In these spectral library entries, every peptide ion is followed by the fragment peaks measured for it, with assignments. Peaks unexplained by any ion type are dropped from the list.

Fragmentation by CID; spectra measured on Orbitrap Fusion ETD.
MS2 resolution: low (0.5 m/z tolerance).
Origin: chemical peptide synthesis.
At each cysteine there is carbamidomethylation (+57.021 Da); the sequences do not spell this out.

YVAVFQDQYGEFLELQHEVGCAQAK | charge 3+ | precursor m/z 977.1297
```text
334.17[0.05] = b3
405.24[0.04] = a4
433.29[0.03] = b4
784.35[0.02] = y20+++
815.56[0.03] = y14++
833.32[0.15] = y21+++
866.16[0.03] = y22+++
890.05[0.15] = y23+++
908.70[0.12] = y16++
990.15[0.06] = y17++
1054.23[0.09] = y18++
1111.78[0.29] = y19++
1175.82[0.26] = y20++
1249.30[1.00] = y21++
1298.90[0.23] = y22++
1334.40[0.36] = y23++
```
P(correct): 99%

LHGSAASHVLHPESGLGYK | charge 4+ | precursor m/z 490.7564
```text
251.09[0.21] = b2
425.80[1.00] = y8++
446.46[0.18] = y12+++ or b13+++
478.53[0.10] = b10-H2O++
541.83[0.14] = y10-H2O++
551.03[0.12] = y10++ or b17+++
555.98[0.39] = b11++
570.80[0.89] = y17+++
600.47[0.15] = y11++
616.55[0.12] = y18+++
624.32[0.11] = y6 or b7
753.35[0.04] = y7
850.41[0.07] = y8
```
P(correct): 99%